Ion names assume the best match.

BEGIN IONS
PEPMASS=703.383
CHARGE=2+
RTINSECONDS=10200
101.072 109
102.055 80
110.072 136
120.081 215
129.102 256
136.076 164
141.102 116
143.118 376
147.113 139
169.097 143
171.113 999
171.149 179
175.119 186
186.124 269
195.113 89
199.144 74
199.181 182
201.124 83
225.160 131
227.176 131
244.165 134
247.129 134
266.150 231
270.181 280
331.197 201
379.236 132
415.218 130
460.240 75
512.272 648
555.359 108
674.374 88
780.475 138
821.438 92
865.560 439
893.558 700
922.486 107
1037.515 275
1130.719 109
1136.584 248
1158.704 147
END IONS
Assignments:
ion	m/z
y1 +K	147.113
y2 +P	244.165
y3 +S	331.197
y4 +E	460.240
y6 +TL	674.374
y7 +F	821.438
y8 +T	922.486
y9 +D	1037.515
y10 +V	1136.584
b2 +VA	171.113
b3 +V	270.181
y1-H2O	129.102
a2	143.118
int. VVDT	415.218
imm. E	102.055
imm. F	120.081
Likeliest peptide: VAVVDTFTLESPK (confidence 0.99)
Modifications: none | Calculated monoisotopic mass: 1404.7500 Da | Cleavages seen: 10 of 12 | Organism: Bordetella bronchiseptica | Order not fixed by the main ion series: V1-A2, T8-L9

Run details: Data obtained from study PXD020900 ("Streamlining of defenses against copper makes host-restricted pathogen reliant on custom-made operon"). Sample: Bordetella bronchiseptica. Experimental condition: material: cells; medium: Stainer-Scholte medium. Digestion protease: trypsin. The mass spectrometer was Q Exactive.